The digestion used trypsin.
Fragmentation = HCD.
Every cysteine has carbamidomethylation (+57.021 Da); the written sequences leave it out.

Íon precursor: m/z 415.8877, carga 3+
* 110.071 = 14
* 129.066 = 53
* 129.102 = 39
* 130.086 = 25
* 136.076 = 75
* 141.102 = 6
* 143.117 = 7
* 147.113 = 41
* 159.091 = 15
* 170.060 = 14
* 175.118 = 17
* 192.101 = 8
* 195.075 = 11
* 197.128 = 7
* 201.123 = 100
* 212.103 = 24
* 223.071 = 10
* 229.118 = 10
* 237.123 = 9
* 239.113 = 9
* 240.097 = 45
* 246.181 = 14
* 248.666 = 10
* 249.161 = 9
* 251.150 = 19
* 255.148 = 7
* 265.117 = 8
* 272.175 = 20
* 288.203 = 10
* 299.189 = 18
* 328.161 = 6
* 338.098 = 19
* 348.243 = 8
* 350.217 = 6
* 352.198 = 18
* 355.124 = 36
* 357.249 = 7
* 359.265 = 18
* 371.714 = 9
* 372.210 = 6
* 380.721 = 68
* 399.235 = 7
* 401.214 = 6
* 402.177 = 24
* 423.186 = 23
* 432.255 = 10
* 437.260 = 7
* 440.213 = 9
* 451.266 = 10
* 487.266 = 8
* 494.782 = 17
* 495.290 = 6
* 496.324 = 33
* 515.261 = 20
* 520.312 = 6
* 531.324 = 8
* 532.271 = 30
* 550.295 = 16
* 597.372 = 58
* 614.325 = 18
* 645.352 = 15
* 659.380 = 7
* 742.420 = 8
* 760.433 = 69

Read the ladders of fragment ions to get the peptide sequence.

The uncharged mass of the precursor at m/z 415.8877 (3+) is 1244.641 Da.

y series, C-terminal residue first, counted from water plus a proton (19.018):
y1 147.113: +128.095 = K
y2 246.181: +99.068 = V
y3 359.265: +113.084 = L/I
y4 496.324: +137.059 = H
y5 597.372: +101.048 = T
y6 760.433: +163.061 = Y
MH+ exceeds the last y ion by 485.22, corresponding to unidentified residues

What the steps support is [485.22]YTHLVK; they leave the rest open. Any L could be I.

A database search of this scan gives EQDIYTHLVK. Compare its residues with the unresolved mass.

Gap 485.22 -> EQDI (485.212)
Total: 1244.640 Da calculated, 1244.641 Da from the precursor.

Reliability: firm, 99%
Fragment matches: 147.113 is y1 +K, 246.181 is y2 +V, 359.265 is y3 +L, 496.324 is y4 +H, 248.666 is y4^2, 597.372 is y5 +T, 299.189 is y5^2, 760.433 is y6 +Y, 380.721 is y6^2, 437.260 is y7^2 +I, 129.102 is y1-H2O, 130.086 is y1-NH3, 742.420 is y6-H2O, 371.714 is y6-H2O^2, 372.210 is y6-NH3^2, 550.295 is y9-NH3^2, 240.097 is b2-H2O, 355.124 is b3-H2O, 201.123 is internal DI-CO, 229.118 is internal DI, 237.123 is internal YT-CO, 239.113 is internal TH, 251.150 is internal HL, 265.117 is internal YT, 350.217 is internal HLV, 352.198 is internal THL, 402.177 is internal YTH, 451.266 is internal THLV, 515.261 is internal IYTH, 110.071 is Imm-H, 136.076 is Imm-Y